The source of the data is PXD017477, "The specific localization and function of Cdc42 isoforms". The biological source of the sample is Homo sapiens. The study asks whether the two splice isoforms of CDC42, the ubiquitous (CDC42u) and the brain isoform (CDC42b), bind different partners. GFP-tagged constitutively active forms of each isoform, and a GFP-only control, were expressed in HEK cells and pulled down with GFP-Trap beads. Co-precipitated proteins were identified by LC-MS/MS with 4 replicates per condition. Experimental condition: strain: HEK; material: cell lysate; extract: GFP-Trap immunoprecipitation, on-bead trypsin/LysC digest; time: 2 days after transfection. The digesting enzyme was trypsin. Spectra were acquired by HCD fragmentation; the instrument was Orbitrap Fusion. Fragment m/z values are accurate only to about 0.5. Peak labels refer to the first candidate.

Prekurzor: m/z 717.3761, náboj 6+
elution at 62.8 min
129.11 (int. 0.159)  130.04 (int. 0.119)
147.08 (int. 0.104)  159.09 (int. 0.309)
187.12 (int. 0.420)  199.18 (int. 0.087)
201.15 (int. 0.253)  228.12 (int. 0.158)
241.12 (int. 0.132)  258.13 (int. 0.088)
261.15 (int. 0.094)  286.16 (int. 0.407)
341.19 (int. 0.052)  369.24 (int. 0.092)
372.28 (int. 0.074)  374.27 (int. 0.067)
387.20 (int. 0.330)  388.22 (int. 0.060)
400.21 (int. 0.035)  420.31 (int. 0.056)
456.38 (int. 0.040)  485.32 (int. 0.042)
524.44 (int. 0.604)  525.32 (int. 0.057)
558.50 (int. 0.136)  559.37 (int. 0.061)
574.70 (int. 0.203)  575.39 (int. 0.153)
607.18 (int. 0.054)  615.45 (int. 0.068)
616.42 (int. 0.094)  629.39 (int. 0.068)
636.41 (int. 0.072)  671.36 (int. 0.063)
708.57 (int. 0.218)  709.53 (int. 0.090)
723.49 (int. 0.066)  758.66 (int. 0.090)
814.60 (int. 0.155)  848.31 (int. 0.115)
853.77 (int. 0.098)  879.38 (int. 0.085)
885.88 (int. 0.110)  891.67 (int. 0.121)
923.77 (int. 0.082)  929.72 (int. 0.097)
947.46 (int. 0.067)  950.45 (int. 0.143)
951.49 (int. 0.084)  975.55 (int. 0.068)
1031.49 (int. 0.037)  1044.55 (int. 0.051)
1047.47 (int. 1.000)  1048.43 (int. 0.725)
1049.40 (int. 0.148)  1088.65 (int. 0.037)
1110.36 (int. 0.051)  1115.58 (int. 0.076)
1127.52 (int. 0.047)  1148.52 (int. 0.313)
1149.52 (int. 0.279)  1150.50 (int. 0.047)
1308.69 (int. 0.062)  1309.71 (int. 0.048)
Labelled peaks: y1 +K 147.08 | y2 +N 261.15 | y3 +L 374.27 | y5 +YV 636.41 | y6 +S 723.49 | y8 +SH 947.46 | y10 +PA 1115.58 | y10(2+) 558.50 | y11(2+) +N 615.45 | y13(2+) +GE 708.57 | b2 +QE 258.13 | b9 1127.52 | y1-18 129.11 | y4-17 456.38 | b2-17 241.12 | b9-17 1110.36 | a4 485.32 | b14(2+) or y15(2+) 814.60 | y23(3+) or b22(3+) 853.77 | y24(3+) or b23(3+) 891.67 | W immonium 159.09
First choice: QEVRQEVEEWVASGNKRPHLSVILVGENPASHSYVLNK, probable, 90%
Modifications: none | Chemical formula: C189H300N56O59 | Calculated mass: 4298.2196 Da | Precursor mass error: -1.6 ppm | Share of listed intensity explained: 23% | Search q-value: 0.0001 | Source protein: Bifunctional methylenetetrahydrofolate dehydrogenase/cyclohydrolase, mitochondrial (MTHFD2, P13995) | Organism: Homo sapiens | Observed mass: 4298.213 Da | Order not shown by the fragments: Q1-E2, V3-E9, W10-V25, G26-E27, P29-A30, S31-H32, Y34-V35